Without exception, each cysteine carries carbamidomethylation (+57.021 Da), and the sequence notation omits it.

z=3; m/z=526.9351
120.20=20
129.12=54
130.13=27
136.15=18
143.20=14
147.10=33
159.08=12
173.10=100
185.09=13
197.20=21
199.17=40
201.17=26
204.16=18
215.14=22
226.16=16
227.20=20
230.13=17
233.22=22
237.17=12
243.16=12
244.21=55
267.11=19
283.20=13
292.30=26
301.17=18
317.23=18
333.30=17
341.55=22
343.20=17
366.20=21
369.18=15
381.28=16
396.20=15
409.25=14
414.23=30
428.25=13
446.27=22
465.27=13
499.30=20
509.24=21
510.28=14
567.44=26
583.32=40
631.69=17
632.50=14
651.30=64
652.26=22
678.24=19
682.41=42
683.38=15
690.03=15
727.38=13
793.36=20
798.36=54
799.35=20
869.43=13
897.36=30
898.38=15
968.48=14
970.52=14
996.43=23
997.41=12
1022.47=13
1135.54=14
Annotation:
mz,ion
147.10,y(1)
204.16,y(2)
317.23,y(3)
159.08,y(3)++
446.27,y(4)
583.32,y(5)
292.30,y(5)++
682.41,y(6)
651.30,b(5)
798.36,b(6)
897.36,b(7)
996.43,b(8)
567.44,b(9)++
129.12,y(1)-H2O
428.25,y(4)-H2O
120.20,immonium F
136.15,immonium Y
652.26,b(5) isotope
683.38,y(6) isotope
799.35,b(6) isotope
898.38,b(7) isotope
997.41,b(8) isotope
Ranking:
  ERYSDFVVHEIGK, probability 0.98
Theoretical neutral mass: 1577.7838 Da
Explained intensity: 41%
Bonds covered: 8 of 12
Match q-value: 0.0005
From protein: Pseudouridylate synthase 7 homolog (PUS7, Q96PZ0)
Protein's organism: Homo sapiens

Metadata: This sample is of Homo sapiens origin. The proteins had been digested by trypsin. Tandem mass spectra were obtained on Orbitrap Fusion Lumos. Fragment tolerance: 0.5 m/z.